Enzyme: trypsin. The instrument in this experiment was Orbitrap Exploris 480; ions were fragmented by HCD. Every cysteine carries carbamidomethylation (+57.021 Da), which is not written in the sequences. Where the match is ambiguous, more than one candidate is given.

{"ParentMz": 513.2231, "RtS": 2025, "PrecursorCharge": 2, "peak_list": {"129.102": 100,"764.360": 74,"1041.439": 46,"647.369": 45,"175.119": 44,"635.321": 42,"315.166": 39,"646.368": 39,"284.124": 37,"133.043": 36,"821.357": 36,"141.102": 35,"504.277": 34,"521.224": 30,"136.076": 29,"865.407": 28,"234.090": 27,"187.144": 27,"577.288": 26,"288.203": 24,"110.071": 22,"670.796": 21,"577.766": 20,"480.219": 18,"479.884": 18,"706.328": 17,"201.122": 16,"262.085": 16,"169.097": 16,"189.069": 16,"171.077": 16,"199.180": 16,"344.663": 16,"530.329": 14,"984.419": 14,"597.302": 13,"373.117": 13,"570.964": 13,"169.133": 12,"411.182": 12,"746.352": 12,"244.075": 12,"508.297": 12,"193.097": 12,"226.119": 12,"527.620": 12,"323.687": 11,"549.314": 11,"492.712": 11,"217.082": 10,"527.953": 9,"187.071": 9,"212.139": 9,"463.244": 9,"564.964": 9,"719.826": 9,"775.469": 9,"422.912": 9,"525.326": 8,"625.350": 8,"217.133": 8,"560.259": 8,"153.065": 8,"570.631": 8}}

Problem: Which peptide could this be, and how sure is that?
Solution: CTEMSELR 99%

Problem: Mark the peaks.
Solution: a1 (133.043); y1 (175.119); a2 (234.090); b2-H2O (244.075); b2 (262.085); y2 (288.203); b3-H2O (373.117); y4 (504.277); y5 (635.321); y6-H2O (746.352); y6 (764.360); y7 (865.407)